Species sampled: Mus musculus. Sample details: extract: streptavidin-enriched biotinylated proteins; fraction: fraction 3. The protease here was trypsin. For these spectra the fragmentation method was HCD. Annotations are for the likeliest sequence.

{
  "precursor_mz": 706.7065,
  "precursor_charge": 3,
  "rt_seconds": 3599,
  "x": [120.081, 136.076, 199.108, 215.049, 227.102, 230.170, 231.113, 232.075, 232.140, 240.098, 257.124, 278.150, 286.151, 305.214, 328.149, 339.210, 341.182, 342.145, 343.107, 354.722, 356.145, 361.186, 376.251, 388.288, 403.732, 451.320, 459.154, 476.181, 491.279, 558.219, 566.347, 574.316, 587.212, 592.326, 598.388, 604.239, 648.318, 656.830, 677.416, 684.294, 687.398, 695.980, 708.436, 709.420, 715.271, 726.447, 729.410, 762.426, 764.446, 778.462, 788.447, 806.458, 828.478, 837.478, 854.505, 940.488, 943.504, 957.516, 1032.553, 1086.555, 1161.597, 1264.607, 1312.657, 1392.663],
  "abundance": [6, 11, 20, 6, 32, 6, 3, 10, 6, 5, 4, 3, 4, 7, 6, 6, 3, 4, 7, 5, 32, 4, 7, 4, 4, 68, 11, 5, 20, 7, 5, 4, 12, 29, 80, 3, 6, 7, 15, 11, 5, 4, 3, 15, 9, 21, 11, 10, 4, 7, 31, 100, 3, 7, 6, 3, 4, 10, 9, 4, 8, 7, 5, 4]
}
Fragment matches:
mz,ion
451.320,y1 +K[+304.2071]
598.388,y2 +F
726.447,y3 +Q
854.505,y4 +Q
957.516,y5 +C
1086.555,y6 +E
1312.657,y8 +PE
656.830,y8²⁺
376.251,b1 +[+304.2071]-A
491.279,b2 +D
592.326,b3 +T
806.458,b5 +LT
1032.553,b7 +PE
1161.597,b8 +E
1264.607,b9 +C
1392.663,b10 +Q
708.436,y3-H2O
709.420,y3-NH3
837.478,y4-NH3
940.488,y5-NH3
648.318,y8-NH3²⁺
574.316,b3-H2O
687.398,b4-H2O
788.447,b5-H2O
778.462,a5
199.108,internal-TP
227.102,internal-PE
232.075,internal-CQ
257.124,internal-QQ
328.149,internal-TPE
356.145,internal-PEE
459.154,internal-PEEC
587.212,internal-PEECQ
715.271,internal-PEECQQ
120.081,immonium F
305.214,whole tag
Assignment: [+304.2071]-ADTLTPEECQQFK[+304.2071]
Estimated confidence: secure, 99%
Modifications: a TMTpro tag on the N-terminus and a TMTpro tag on K13
Error: +0.8 ppm
Intensity explained: 79%
Backbone bonds with an ion: 10 of 12
Protein's organism: Mus musculus
Precursor neutral mass: 2117.098 Da
Residues whose order the peaks leave open: L4-T5, P6-E7